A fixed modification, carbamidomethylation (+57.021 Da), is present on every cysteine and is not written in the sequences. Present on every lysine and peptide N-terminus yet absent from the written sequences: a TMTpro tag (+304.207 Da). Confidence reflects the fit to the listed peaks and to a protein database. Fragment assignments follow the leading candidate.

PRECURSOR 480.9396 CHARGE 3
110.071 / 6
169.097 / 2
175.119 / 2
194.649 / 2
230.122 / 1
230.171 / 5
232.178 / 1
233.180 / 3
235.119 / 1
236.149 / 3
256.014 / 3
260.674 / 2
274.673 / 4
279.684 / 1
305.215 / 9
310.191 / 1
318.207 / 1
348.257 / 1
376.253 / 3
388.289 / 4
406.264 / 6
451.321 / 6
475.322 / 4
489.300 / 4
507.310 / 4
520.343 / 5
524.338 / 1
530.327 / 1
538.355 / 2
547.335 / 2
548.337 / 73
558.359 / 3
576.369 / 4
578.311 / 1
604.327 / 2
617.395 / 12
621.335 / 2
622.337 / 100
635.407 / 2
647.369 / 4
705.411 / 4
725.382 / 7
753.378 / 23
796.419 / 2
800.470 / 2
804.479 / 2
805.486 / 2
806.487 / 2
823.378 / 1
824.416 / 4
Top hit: not identified

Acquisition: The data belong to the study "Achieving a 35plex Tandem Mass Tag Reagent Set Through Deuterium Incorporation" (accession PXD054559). In terms of species, the sample is from Homo sapiens. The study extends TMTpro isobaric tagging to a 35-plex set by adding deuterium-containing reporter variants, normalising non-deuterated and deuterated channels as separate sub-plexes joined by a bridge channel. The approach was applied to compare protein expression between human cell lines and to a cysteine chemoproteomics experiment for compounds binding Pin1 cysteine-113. Sample details: material: cells. The proteins were cleaved with trypsin. Which fragmentation method? HCD.